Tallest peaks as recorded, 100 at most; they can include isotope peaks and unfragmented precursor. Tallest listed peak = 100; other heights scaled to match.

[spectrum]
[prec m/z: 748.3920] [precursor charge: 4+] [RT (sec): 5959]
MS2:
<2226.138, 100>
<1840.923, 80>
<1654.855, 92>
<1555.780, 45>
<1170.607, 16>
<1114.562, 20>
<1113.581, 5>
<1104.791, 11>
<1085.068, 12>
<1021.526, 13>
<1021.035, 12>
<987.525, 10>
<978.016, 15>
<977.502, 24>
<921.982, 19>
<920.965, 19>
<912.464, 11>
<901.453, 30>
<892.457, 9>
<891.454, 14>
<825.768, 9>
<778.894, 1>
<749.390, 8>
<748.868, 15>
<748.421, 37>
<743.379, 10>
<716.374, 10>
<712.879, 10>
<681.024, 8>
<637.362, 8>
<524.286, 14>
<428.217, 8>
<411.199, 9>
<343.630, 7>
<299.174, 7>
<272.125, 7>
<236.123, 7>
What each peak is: 712.879: y13^2; 1555.780: y14 +M; 1654.855: y15 +V; 1840.923: y16 +W; 920.965: y16^2; 977.502: y17^2 +L; 1021.035: y18^2 +S; 681.024: y18^3; 1085.068: y20^2 +GA; 2226.138: y21 +G; 1113.581: y21^2; 912.464: y16-NH3^2; 299.174: internal NAI; 411.199: internal APQN; 524.286: internal PQNAI
Peptide: GAPQNAIIGGASLWVMQGKDKETYTGVAK (probable, 90%)
Formula: C132H212N36O41S | Monoisotopic mass: 2989.5331 Da | Error: +1.9 ppm | Explained intensity: 61% | Bond coverage: 8 of 28 | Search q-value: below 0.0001 | Measured neutral mass: 2989.539 Da

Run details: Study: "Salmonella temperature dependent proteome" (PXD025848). The origin of the sample is Salmonella enterica subsp. enterica serovar Typhimurium str. 14028S. Conditions of this sample: strain: 14028s (NCTC 12023); genotype: wild type; material: whole cell lysate; treatment: growth temperature 20 °C; medium: LB medium. Proteins were proteolysed with trypsin. The spectra were recorded on Q Exactive.